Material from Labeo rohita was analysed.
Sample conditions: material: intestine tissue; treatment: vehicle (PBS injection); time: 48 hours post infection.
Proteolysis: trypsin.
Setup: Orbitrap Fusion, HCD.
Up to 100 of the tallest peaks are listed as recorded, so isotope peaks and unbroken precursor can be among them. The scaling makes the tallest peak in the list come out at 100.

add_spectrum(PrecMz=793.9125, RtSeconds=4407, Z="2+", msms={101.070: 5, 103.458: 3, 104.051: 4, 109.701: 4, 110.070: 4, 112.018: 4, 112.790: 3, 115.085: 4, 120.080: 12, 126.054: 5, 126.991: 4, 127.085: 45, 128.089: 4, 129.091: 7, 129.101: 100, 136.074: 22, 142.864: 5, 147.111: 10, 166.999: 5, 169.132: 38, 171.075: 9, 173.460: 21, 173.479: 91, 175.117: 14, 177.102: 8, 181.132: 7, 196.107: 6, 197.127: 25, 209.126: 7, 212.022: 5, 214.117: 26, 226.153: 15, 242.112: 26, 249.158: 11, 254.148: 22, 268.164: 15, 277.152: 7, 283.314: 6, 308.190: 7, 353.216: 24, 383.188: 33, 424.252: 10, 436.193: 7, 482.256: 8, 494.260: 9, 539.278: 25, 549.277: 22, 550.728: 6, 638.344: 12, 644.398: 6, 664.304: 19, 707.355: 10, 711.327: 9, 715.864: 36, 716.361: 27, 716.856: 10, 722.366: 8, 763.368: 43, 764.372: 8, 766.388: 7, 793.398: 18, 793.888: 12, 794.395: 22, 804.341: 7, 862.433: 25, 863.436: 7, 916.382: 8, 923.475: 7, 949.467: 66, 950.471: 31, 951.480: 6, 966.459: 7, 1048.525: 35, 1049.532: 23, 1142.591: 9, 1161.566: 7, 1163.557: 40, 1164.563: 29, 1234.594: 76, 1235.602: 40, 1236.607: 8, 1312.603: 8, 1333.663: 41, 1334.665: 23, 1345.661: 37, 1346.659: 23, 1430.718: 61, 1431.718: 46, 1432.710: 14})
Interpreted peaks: 175.117 -> y1 +R; 436.193 -> y3 +TC[Carbamidomethyl]; 549.277 -> y4 +L; 664.304 -> y5 +D; 763.368 -> y6 +V; 862.433 -> y7 +V; 949.467 -> y8 +S; 1048.525 -> y9 +V; 1163.557 -> y10 +D; 1234.594 -> y11 +A; 1333.663 -> y12 +V; 1430.718 -> y13 +P; 715.864 -> y13(2+); 254.148 -> b2 +[Carbamidomethyl]-VP; 353.216 -> b3 +V; 424.252 -> b4 +A; 539.278 -> b5 +D; 638.344 -> b6 +V; 707.355 -> y13-17(2+); 129.101 -> a1; 226.153 -> a2; 169.132 -> int. PV-28; 197.127 -> int. PV; 268.164 -> int. PVA; 383.188 -> int. PVAD; 482.256 -> int. PVADV; 716.361 -> y13(2+) 13C; 764.372 -> y6 13C; 863.436 -> y7 13C; 950.471 -> y8 13C; 951.480 -> y8 13C2; 1049.532 -> y9 13C; 1164.563 -> y10 13C; 1235.602 -> y11 13C; 1236.607 -> y11 13C2; 1334.665 -> y12 13C; 1431.718 -> y13 13C; 1432.710 -> y13 13C2
Call: [Carbamidomethyl]-VPVADVSVVDLTC[Carbamidomethyl]R
Confidence in the match: 0.85
Other candidates: other, probability 0.15
Modifications: carbamidomethylation on the N-terminus and carbamidomethylation on C13; Elemental formula: C67H115N19O23S; Cleavages seen: 12 of 13; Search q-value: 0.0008; Order not fixed by the main ion series: T12-C13